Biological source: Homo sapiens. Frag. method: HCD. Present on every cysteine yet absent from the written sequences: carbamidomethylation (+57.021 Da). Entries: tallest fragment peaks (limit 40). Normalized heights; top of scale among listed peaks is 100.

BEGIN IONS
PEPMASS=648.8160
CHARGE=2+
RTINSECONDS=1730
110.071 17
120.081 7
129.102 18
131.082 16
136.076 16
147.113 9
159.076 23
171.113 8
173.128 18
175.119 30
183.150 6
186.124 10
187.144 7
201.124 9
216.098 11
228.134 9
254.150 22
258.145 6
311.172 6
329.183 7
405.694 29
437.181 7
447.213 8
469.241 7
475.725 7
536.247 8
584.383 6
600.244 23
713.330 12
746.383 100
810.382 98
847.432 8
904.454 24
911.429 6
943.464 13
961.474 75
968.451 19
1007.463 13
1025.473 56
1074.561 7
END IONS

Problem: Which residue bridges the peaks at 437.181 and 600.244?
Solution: The peaks are 163.063 apart, matching tyrosine (Y) with residue mass 163.063.

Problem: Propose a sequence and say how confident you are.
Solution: ASLGGTPLYM[+15.9949]DR
Confidence: 99%

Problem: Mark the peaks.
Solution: {"746.38": "y6-CH4SO", "810.38": "y6", "961.47": "y9-CH4SO", "1025.47": "y9", "175.12": "y1", "405.69": "y6^2", "904.45": "y8-CH4SO", "600.24": "y4", "159.08": "b2", "254.15": "b3-H2O", "968.45": "y8", "173.13": "internal SL-CO", "136.08": "Y immonium", "131.08": "a2", "1007.46": "y9-H2O", "713.33": "y5", "216.10": "internal GGT", "228.13": "internal LGG", "201.12": "internal SL", "171.11": "internal LG", "536.25": "y4-CH4SO", "847.43": "y7-CH4SO", "447.21": "y7-H2O^2", "437.18": "y3", "1074.56": "y10-CH4SO", "469.24": "b6-H2O", "475.73": "y8-H2O^2", "329.18": "b4", "911.43": "y7", "311.17": "b4-H2O", "258.15": "internal SLG"}

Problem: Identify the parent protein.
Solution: Alanine--glyoxylate aminotransferase (AGXT, P21549), residues 186 to 197.

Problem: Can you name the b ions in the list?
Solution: b2 and b4.

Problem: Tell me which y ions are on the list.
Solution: y1, y3, y4, y5, y6, y7, y8 and y9.

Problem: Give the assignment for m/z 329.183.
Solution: It is b4 at m/z 329.183: the first 4 residues (ASLG), charge 1+.